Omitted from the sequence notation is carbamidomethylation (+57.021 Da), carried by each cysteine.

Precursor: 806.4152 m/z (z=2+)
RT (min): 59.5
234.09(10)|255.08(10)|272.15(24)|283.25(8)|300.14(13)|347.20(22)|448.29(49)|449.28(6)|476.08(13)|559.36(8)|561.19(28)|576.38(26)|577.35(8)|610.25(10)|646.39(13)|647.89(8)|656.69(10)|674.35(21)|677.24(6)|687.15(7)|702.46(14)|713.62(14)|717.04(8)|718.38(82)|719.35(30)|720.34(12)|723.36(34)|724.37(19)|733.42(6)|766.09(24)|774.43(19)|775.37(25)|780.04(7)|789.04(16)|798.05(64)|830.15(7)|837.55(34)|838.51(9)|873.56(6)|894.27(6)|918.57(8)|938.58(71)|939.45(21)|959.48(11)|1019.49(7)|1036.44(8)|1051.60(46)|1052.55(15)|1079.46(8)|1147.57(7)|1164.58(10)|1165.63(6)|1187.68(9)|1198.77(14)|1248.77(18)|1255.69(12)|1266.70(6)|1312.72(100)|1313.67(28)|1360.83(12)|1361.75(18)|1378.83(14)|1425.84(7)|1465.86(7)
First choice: WLGGM[Oxidation]LTNFQTISK
Certainty: 99%
Alternative assignments: nothing close
Mods: oxidation on M5; Chemical formula: C73H114N18O21S; Calculated monoisotopic mass: 1610.8127 Da; Error: +2.0 ppm; Share of listed intensity explained: 64%; Backbone bonds with an ion: 13 of 13; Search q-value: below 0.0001; Taxon: Cutibacterium granulosum; Precursor neutral mass: 1610.816 Da
Identified fragments:
| m/z | ion |
|---|---|
| 234.09 | y2 |
| 272.15 | a2 |
| 283.25 | b2-NH3 |
| 300.14 | b2 |
| 347.20 | y3 |
| 448.29 | y4 |
| 449.28 | y4 iso1 |
| 559.36 | y5-NH3 |
| 561.19 | b5 |
| 576.38 | y5 |
| 577.35 | y5 iso1 |
| 646.39 | a6 |
| 647.89 | y12-H2O++ |
| 674.35 | b6 |
| 713.62 | y13++ |
| 723.36 | y6 |
| 724.37 | y6 iso1 |
| 775.37 | b7 |
| 837.55 | y7 |
| 838.51 | y7 iso1 |
| 938.58 | y8 |
| 939.45 | y8 iso1 |
| 1019.49 | b9-NH3 |
| 1036.44 | b9 |
| 1051.60 | y9 |
| 1052.55 | y9 iso1 |
| 1147.57 | b10-NH3 |
| 1164.58 | b10 |
| 1165.63 | b10 iso1 |
| 1198.77 | y10 |
| 1255.69 | y11 |
| 1312.72 | y12 |
| 1313.67 | y12 iso1 |
| 1361.75 | b12-NH3 |
| 1378.83 | b12 |
| 1425.84 | y13 |
| 1465.86 | b13 |

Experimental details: The sample comes from Cutibacterium granulosum DSM 20700. The peptides result from digestion with trypsin. Fragmentation by CID; spectra measured on Orbitrap Fusion Lumos. Expect fragment mass errors of up to 0.5 m/z.